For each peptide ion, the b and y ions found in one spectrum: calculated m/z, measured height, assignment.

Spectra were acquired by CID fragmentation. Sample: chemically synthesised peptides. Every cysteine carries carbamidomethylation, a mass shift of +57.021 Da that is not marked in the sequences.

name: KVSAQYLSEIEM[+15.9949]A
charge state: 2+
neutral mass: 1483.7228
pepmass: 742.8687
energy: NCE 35
# Ion m/z | I(rel) (%) | assignment
228.171 | 1 | b2
237.090 | 15 | y2
315.203 | 3 | b3
339.184 | 1 | b6^2+
366.133 | 19 | y3
386.240 | 6 | b4
439.243 | 2 | b8^2+
479.217 | 21 | y4
503.764 | 1 | b9^2+
514.298 | 17 | b5
560.306 | 3 | b10^2+
608.260 | 15 | y5
624.827 | 20 | b11^2+
677.362 | 43 | b6
695.292 | 64 | y6
698.345 | 98 | b12^2+
790.446 | 100 | b7
808.376 | 27 | y7
877.478 | 29 | b8
971.439 | 28 | y8
1006.520 | 41 | b9
1099.498 | 8 | y9
1119.604 | 73 | b10
1170.535 | 5 | y10
1248.647 | 54 | b11
1257.567 | 9 | y11
1356.635 | 2 | y12
//

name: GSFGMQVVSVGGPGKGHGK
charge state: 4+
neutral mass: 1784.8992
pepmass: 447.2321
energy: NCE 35
# Ion m/z | I(rel) (%) | assignment
145.061 | 3 | b2
147.113 | 1 | y1
171.100 | 1 | y3^2+
176.108 | 1 | y5^3+
195.115 | 1 | y6^3+
204.134 | 1 | y2
227.466 | 1 | y7^3+
263.658 | 1 | y5^2+
292.129 | 1 | b3
292.169 | 1 | y6^2+
298.503 | 1 | y10^3+
327.514 | 5 | y11^3+
340.696 | 3 | y7^2+
341.193 | 3 | y3
349.151 | 2 | b4
360.537 | 13 | y12^3+
369.206 | 5 | y8^2+
393.560 | 3 | y13^3+
397.717 | 13 | y9^2+
398.215 | 8 | y4
436.246 | 7 | y14^3+
447.251 | 1 | y10^2+
479.926 | 9 | y15^3+
480.191 | 9 | b5
490.767 | 64 | y11^2+
498.933 | 29 | y16^3+
526.310 | 1 | y5
528.265 | 1 | b17^3+
540.301 | 44 | y12^2+
547.272 | 1 | b18^3+
547.956 | 100 | y17^3+
583.331 | 1 | y6
589.836 | 19 | y13^2+
608.250 | 5 | b6
653.865 | 2 | y14^2+
680.384 | 1 | y7
707.318 | 11 | b7
719.385 | 1 | y15^2+
737.405 | 1 | y8
794.427 | 1 | y9
806.387 | 1 | b8
893.419 | 1 | b9
893.495 | 1 | y10
//

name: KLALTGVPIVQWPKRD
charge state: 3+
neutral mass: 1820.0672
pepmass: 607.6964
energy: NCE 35
# Ion m/z | I(rel) (%) | assignment
209.624 | 1 | y3^2+
213.657 | 1 | b4^2+
242.186 | 5 | b2
258.150 | 3 | y4^2+
264.181 | 1 | b5^2+
290.146 | 3 | y2
313.223 | 3 | b3
351.190 | 5 | y5^2+
418.241 | 2 | y3
426.307 | 9 | b4
447.295 | 2 | b9^2+
464.754 | 7 | y7^2+
496.829 | 2 | b10^2+
515.294 | 45 | y4
527.355 | 8 | b5
584.377 | 3 | b6
619.356 | 7 | y10^2+
647.867 | 24 | y11^2+
683.445 | 27 | b7
698.391 | 69 | y12^2+
701.373 | 35 | y5
702.424 | 15 | b13^2+
754.933 | 39 | y13^2+
766.472 | 1 | b14^2+
780.498 | 3 | b8
790.451 | 70 | y14^2+
829.432 | 26 | y6
844.522 | 1 | b15^2+
846.993 | 100 | y15^2+
893.582 | 22 | b9
928.500 | 14 | y7
992.650 | 8 | b10
1041.584 | 2 | y8
1120.709 | 9 | b11
1138.637 | 44 | y9
1237.705 | 1 | y10
1294.727 | 2 | y11
1306.788 | 1 | b12
1395.774 | 1 | y12
1403.841 | 1 | b13
1508.858 | 1 | y13
//